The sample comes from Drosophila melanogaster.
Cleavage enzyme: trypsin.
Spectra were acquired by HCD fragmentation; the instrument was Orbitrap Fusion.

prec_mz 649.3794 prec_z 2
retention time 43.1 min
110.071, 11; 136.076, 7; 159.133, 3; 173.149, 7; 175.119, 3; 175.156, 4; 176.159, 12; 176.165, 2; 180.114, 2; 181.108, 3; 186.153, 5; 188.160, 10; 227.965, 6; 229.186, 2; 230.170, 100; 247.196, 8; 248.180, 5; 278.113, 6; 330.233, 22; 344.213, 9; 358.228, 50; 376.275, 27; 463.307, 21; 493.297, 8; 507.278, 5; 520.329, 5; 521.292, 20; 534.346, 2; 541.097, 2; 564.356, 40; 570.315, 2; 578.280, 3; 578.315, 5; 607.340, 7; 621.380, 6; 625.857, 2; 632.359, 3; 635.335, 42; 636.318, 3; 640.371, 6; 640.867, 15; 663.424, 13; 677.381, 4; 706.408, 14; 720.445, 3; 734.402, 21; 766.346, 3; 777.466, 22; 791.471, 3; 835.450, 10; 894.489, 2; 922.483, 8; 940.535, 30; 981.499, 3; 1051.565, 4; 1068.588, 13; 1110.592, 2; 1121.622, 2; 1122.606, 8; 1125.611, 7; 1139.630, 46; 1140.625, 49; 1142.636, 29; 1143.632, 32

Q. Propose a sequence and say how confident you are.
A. (+229.16)-QYNVTSK(+229.16)
Reliability: very strong, 99%

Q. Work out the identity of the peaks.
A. 136.076 imm. Y | 230.170 intact tag | 278.113 internal YN | 330.233 a_1 | 358.228 b_1 | 376.275 y_1 | 463.307 y_2 | 493.297 a_2 | 521.292 b_2 | 564.356 y_3 | 607.340 a_3 | 635.335 b_3 | 640.371 precursor-H2O++ | 640.867 precursor-NH3++ | 663.424 y_4 | 706.408 a_4 | 734.402 b_4 | 777.466 y_5 | 835.450 b_5 | 894.489 a_6 | 922.483 b_6 | 940.535 y_6

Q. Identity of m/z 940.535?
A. m/z: 940.535 | Ion: y_6 | Description: the last 6 residues (YNVTSK), charge 1+

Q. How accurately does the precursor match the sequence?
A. The mass error is -0.1 ppm, as the calculated m/z is 649.3794.